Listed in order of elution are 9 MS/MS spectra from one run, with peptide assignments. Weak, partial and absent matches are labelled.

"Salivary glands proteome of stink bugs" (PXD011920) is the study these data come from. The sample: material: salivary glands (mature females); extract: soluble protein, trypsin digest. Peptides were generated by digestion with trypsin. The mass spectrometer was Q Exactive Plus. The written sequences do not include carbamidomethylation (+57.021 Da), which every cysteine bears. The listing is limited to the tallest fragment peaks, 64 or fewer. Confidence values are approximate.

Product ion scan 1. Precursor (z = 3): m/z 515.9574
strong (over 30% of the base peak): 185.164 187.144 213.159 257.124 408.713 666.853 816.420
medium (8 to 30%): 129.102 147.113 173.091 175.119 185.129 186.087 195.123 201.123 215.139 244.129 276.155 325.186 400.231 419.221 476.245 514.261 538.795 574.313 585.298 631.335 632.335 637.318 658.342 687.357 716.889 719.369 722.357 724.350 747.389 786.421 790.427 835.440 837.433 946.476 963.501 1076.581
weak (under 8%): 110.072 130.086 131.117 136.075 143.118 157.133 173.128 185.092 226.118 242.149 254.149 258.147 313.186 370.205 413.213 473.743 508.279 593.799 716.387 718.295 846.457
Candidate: LVANALQLHATHEK via the M+1 peak
Conf.: almost certain, 99%
Mods: none
Backbone bonds with an ion: 13 of 13
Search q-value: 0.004
Labelled peaks: 110.072 -> imm H | 129.102 -> y1-H2O | 130.086 -> y1-NH3 | 147.113 -> y1 | 157.133 -> int. AL-CO | 173.091 -> int. AT | 185.129 -> int. AL | 185.164 -> a2 | 186.087 -> int. AN | 213.159 -> b2 | 242.149 -> int. LQ | 257.124 -> int. ANA | 258.147 -> y2-H2O | 276.155 -> y2 | 313.186 -> int. ALQ | 370.205 -> int. ANAL | 413.213 -> y3 | 473.743 -> y8-NH3²⁺ | 514.261 -> y4 | 538.795 -> y9²⁺ | 574.313 -> y10²⁺ | 585.298 -> y5 | 631.335 -> y11²⁺ | 658.342 -> y12-NH3²⁺ | 666.853 -> y12²⁺ | 716.387 -> y13²⁺ | 716.889 -> y13²⁺ M+1 | 722.357 -> y6 | 835.440 -> y7 | 946.476 -> y8-NH3 | 963.501 -> y8 | 1076.581 -> y9

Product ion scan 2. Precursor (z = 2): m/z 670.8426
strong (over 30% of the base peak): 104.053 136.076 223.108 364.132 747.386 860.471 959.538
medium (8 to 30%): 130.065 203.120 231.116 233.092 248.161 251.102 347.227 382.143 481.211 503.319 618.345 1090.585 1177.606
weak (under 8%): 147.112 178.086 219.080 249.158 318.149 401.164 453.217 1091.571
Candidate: unknown

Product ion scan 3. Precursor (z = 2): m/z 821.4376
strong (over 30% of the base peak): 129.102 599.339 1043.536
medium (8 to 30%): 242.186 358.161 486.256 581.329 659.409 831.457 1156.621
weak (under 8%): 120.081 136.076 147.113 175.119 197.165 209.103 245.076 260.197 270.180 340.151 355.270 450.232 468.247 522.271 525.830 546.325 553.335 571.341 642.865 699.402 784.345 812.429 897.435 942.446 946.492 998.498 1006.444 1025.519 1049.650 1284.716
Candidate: not identified

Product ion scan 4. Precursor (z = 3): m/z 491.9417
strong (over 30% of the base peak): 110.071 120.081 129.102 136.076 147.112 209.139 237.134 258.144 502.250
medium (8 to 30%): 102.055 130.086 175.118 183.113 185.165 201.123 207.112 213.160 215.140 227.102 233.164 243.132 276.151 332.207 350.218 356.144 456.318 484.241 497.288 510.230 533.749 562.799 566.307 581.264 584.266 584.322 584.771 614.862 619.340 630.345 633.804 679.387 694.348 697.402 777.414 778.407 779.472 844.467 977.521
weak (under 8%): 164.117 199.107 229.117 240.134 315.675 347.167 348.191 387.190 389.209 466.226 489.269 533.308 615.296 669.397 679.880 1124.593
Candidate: no confident match

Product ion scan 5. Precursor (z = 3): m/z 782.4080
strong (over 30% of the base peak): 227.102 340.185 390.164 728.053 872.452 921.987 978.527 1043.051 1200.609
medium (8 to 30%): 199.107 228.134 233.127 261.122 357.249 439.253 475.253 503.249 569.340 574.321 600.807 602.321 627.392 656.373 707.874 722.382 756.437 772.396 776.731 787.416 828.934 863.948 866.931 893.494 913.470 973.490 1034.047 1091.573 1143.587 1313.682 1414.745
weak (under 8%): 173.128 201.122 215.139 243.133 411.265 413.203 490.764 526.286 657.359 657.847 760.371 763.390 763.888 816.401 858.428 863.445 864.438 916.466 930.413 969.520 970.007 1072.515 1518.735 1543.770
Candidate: INGNIVTIGTFYHPDLAQNQK via the M+2 peak
Conf.: about even, 55%
Lower-ranked matches: none of these [about even, 45%]
Labelled peaks: 228.134 -> b2 | 816.401 -> y14²⁺ | 858.428 -> y15-NH3²⁺ | 866.931 -> y15²⁺ | 913.470 -> y8 | 916.466 -> y16²⁺ | 1518.735 -> y13

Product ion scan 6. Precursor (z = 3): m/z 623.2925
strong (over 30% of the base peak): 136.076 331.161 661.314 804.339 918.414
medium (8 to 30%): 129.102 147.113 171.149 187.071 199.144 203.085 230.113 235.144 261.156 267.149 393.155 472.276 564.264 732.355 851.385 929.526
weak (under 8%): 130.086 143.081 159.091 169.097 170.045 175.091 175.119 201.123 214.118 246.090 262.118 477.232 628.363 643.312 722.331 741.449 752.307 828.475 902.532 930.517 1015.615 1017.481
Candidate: no reliable match

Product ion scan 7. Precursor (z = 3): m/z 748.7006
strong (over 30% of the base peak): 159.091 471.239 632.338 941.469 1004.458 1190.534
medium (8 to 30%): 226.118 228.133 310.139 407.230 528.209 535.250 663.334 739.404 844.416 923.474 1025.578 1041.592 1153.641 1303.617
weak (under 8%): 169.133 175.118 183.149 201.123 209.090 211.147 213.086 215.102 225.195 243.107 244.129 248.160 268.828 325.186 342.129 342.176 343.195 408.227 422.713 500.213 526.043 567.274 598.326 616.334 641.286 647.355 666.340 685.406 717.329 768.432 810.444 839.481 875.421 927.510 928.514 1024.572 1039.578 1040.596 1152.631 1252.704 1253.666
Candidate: no confident match

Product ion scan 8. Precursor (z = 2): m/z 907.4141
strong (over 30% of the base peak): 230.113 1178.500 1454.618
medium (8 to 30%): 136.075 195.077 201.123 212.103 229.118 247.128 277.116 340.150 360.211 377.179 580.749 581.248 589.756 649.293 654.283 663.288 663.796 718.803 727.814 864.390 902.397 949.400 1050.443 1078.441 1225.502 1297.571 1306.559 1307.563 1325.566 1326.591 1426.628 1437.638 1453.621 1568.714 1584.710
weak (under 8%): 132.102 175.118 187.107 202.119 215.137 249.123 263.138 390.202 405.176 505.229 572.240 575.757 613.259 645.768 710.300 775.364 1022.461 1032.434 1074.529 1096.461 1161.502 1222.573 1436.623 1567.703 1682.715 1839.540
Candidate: unknown

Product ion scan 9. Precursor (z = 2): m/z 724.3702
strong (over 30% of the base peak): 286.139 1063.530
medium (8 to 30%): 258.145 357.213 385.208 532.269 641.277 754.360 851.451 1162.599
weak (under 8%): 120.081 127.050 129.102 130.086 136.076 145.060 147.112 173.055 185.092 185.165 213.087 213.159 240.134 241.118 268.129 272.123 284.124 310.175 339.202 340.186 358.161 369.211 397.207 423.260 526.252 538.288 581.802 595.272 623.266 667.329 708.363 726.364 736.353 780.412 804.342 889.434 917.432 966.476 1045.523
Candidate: N(+0.98)GIVPDAIEDIYK
Conf.: almost certain, 98%
Mods: deamidation on N1
Error: +1.1 ppm
Backbone bonds with an ion: 11 of 12
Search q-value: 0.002
Labelled peaks: 129.102 -> y1-H2O | 130.086 -> y1-NH3 | 136.076 -> imm Y | 145.060 -> a2 | 147.112 -> y1 | 173.055 -> b2 | 185.092 -> int. PD-CO | 185.165 -> int. IV-CO | 213.087 -> int. PD | 213.159 -> int. IV | 258.145 -> a3 | 268.129 -> b3-H2O | 284.124 -> int. PDA | 286.139 -> b3 | 310.175 -> y2 | 357.213 -> a4 | 358.161 -> int. IED | 385.208 -> b4 | 397.207 -> int. PDAI | 423.260 -> y3 | 526.252 -> int. PDAIE | 532.269 -> y9²⁺ | 538.288 -> y4 | 581.802 -> y10²⁺ | 641.277 -> int. PDAIED | 667.329 -> y5 | 780.412 -> y6 | 851.451 -> y7 | 966.476 -> y8 | 1045.523 -> y9-H2O | 1063.530 -> y9 | 1162.599 -> y10